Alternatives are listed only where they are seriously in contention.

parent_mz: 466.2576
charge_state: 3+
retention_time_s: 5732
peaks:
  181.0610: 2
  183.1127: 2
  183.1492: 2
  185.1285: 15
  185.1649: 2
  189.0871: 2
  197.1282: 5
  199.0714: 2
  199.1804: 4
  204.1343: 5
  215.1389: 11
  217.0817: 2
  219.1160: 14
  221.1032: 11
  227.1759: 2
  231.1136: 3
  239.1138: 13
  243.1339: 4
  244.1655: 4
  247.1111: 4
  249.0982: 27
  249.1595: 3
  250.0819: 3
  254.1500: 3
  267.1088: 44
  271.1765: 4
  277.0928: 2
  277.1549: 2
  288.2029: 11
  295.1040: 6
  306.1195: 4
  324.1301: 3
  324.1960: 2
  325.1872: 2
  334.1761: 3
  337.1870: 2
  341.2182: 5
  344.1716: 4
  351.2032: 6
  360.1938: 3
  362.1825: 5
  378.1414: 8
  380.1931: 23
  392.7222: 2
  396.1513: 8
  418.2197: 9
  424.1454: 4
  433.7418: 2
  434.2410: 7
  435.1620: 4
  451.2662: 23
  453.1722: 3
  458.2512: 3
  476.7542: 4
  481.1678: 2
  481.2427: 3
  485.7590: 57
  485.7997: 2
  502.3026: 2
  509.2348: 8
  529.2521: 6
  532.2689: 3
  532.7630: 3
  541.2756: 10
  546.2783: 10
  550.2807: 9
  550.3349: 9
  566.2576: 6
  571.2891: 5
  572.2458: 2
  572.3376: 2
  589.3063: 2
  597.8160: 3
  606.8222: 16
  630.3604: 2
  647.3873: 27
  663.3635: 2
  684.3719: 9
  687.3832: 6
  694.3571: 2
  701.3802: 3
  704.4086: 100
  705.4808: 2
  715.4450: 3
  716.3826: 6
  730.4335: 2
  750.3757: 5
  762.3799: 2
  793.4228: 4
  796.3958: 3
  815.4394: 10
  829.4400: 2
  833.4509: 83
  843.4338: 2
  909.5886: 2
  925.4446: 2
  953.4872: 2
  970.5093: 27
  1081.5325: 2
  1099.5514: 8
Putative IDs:
#1 AIIEHEGPVYLR (confidence 0.99)
Chemical formula: C64H101N17O18
Bond coverage: 10 of 11
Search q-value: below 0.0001
Neutral mass: 1395.751 Da
Interpreted peaks:
288.2029	y2
451.2662	y3
550.3349	y4
647.3873	y5
324.1960	y5(2+)
704.4086	y6
833.4509	y7
970.5093	y8
485.7590	y8(2+)
1099.5514	y9
550.2807	y9(2+)
606.8222	y10(2+)
663.3635	y11(2+)
185.1285	b2
750.3757	b7
271.1765	y2-NH3
434.2410	y3-NH3
630.3604	y5-NH3
687.3832	y6-NH3
815.4394	y7-H2O
953.4872	y8-NH3
476.7542	y8-H2O(2+)
1081.5325	y9-H2O
541.2756	y9-H2O(2+)
597.8160	y10-H2O(2+)
546.2783	b10-H2O(2+)
197.1282	int. PV
199.1804	int. II-CO
215.1389	int. IE-CO
227.1759	int. II
239.1138	int. EH-CO
243.1339	int. IE
249.0982	int. EH-H2O
249.1595	int. YL-CO
254.1500	int. GPV
267.1088	int. EH
277.1549	int. YL
306.1195	int. HEG-H2O
324.1301	int. HEG
362.1825	int. IEH-H2O
378.1414	int. EHE-H2O
380.1931	int. IEH
396.1513	int. EHE
453.1722	int. EHEG
509.2348	int. IEHE
Further peaks fit a co-eluting peptide: M[+15.9949]VLGYFGK (2+, m/z 465.74): y2 204.1343, b2 247.1111, y3 351.2032, b3 360.1938, y5 571.2891, y6 684.3719

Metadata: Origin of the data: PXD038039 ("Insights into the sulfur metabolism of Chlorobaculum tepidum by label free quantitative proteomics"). Sample species: Chlorobaculum tepidum TLS. Recorded for this sample: material: whole cell lysate; time: 20 hours post incubation. The digest was prepared with trypsin. Which fragmentation method? HCD.